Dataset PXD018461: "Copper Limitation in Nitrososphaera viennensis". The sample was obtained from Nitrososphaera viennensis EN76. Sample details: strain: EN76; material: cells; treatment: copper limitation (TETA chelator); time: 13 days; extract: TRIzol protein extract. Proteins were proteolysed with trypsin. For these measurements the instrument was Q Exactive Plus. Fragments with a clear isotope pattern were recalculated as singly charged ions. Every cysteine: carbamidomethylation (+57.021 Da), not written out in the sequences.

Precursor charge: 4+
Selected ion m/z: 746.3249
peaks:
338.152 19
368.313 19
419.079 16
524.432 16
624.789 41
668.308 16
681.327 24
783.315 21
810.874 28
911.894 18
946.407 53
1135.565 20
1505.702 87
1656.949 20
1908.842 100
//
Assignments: 624.789 is y10++; 681.327 is y11++ +I; 1505.702 is y13 +GS; 810.874 is y14++ +D; 1908.842 is y17 +SSN; 783.315 is b7; 946.407 is y17-NH3++
Peptide matches:
- NVHQGCSYQSSNDGSICQCPGFRPAR: 60%
- none of these: 40%
Observed mass: 2981.270 Da